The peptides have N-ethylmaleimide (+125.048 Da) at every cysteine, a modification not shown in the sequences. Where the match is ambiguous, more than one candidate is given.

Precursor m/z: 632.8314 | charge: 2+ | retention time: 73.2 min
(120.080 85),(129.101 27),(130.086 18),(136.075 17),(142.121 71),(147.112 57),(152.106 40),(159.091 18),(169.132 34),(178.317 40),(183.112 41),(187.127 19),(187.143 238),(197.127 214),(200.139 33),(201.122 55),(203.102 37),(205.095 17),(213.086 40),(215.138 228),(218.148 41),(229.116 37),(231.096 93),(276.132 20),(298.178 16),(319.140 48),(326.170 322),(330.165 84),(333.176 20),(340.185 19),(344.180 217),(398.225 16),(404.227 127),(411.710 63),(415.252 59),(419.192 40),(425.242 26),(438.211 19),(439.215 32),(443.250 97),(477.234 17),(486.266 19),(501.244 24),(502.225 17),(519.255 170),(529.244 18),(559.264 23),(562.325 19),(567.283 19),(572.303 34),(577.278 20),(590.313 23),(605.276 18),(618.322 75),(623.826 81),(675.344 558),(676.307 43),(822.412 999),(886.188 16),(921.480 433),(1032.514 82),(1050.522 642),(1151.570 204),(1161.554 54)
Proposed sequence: LTEVFGVDWAK
Estimated probability: 99%
Mods: none
Formula: C60H89N13O17
Monoisotopic mass: 1263.6499 Da
Mass error: -1.3 ppm
Bond coverage: 10 of 10
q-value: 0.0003
Order not shown by the fragments: none
Identified fragments:
ion	m/z
y1	147.112
y2	218.148
y3	404.227
y4	519.255
y5	618.322
y6	675.344
y7	822.412
y7++	411.710
y8	921.480
y9	1050.522
y10	1151.570
b2	215.138
b3	344.180
b4	443.250
b5	590.313
y1-H2O	129.101
y1-NH3	130.086
y2-H2O	200.139
y2-NH3	201.122
y4-H2O	501.244
y4-NH3	502.225
y9-H2O	1032.514
y10-H2O++	567.283
b2-H2O	197.127
b3-H2O	326.170
b4-H2O	425.242
b5-H2O	572.303
a2	187.143
a4	415.252
a5	562.325
parent-H2O++	623.826
internal TE-CO	203.102
internal FG	205.095
internal TE-H2O	213.086
internal EV	229.116
internal TE	231.096
internal TEV	330.165
internal FGVD	419.192
internal TEVF	477.234
imm(F)	120.080
imm(W)	159.091

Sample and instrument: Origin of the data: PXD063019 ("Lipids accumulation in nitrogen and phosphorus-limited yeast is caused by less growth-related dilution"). Organisms in this study: Yarrowia lipolytica and Rhodotorula toruloides. Sample conditions: strain: IFO0880; material: cells; method: label-free data-dependent acquisition, Orbitrap Fusion Lumos. Enzymatic digestion was performed using trypsin. The fragments were produced by HCD.